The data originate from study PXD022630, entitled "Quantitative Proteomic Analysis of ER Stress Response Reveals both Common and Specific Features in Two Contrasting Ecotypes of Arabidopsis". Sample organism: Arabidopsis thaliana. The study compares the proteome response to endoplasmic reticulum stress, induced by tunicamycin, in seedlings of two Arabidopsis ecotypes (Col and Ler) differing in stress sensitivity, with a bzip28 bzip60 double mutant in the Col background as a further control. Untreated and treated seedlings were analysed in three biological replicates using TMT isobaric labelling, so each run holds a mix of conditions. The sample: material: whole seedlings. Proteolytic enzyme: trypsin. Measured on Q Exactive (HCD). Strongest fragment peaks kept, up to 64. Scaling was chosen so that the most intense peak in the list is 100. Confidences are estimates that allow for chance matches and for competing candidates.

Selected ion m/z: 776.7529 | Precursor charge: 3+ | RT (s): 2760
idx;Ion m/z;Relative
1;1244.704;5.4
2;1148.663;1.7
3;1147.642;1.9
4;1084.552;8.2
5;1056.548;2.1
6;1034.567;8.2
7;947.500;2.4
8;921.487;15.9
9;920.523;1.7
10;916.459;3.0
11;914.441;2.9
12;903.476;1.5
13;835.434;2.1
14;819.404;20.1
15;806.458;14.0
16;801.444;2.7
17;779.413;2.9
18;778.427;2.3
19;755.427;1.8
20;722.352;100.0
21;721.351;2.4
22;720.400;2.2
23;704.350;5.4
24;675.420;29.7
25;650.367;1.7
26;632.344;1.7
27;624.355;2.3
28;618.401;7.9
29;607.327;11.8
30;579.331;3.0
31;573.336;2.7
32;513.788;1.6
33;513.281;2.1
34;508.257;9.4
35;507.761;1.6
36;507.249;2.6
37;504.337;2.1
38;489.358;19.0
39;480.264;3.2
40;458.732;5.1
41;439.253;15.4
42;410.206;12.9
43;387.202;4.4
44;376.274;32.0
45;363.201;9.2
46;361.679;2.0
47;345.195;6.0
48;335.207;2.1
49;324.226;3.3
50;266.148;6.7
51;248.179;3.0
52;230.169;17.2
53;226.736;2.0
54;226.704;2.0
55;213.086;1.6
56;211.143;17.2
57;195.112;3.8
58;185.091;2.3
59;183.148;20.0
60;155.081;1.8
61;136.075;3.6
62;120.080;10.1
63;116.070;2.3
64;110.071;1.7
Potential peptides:
1. [TMT6plex]-DYVDPPPAPLLDMGELK[TMT6plex] - 99%
Molecular formula: C101[13C]8H172N20[15N]2O31S; Taxon: Arabidopsis thaliana; Order not shown by the fragments: P7-A8, P9-L10
Assigned peaks: 136.075 Y immonium; 183.148 internal PL-CO; 185.091 internal DP-CO; 195.112 internal PP; 211.143 internal PL; 213.086 internal DP; 230.169 intact tag; 266.148 internal PPA; 324.226 internal PLL; 345.195 b1; 363.201 internal PPPA; 376.274 y1; 439.253 internal PLLD; 480.264 a2; 489.358 y2; 508.257 b2; 573.336 internal PPPAPL; 579.331 a3; 607.327 b3; 618.401 y3; 675.420 y4; 722.352 b4; 755.427 y12++; 806.458 y5; 819.404 b5; 903.476 y6-H2O; 916.459 b6; 921.487 y6; 1034.567 y7; 1056.548 a8; 1084.552 b8; 1244.704 y9